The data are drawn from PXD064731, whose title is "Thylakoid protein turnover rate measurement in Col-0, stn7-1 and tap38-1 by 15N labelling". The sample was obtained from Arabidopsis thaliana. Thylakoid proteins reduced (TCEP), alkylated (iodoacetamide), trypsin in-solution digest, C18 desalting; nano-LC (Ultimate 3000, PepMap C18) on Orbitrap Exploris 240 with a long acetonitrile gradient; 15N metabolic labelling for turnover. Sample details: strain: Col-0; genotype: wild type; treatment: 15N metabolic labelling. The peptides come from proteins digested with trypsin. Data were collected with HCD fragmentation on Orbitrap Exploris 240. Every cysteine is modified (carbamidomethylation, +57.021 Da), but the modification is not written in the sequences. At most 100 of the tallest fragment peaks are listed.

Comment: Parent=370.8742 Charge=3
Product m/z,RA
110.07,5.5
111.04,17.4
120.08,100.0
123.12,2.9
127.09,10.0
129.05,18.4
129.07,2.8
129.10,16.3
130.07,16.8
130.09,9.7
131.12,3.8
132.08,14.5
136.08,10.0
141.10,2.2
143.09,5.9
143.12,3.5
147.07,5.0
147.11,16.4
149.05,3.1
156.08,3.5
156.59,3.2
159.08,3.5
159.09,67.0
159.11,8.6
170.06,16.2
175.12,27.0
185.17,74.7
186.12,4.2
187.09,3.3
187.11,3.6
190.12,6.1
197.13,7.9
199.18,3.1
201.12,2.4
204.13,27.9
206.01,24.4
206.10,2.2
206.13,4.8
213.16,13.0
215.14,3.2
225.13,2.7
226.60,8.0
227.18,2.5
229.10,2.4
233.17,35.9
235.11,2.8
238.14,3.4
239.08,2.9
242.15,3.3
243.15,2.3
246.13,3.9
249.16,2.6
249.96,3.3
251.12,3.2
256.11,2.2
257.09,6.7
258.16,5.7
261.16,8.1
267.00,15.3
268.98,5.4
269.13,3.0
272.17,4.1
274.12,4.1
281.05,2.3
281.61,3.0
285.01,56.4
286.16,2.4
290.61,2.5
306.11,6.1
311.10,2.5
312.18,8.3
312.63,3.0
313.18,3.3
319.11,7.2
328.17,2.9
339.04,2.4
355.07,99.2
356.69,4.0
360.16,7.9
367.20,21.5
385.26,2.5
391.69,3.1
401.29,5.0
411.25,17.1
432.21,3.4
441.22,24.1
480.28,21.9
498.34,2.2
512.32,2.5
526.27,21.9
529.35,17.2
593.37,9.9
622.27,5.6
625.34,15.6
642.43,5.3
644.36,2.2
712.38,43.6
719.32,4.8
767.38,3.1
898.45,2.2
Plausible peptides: {"LVWSVDVHR": "99%"}
Modified residues: none
Chemical formula: C51H79N15O13
Error: +2.3 ppm
Backbone bonds with an ion: 7 of 8
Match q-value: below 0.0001
Assignments:
175.12,y1
312.18,y2
156.59,y2++
411.25,y3
206.13,y3++
526.27,y4
625.34,y5
313.18,y5++
712.38,y6
356.69,y6++
898.45,y7
213.16,b2
441.22,y7-NH3++
185.17,a2
110.07,immonium H
159.09,immonium W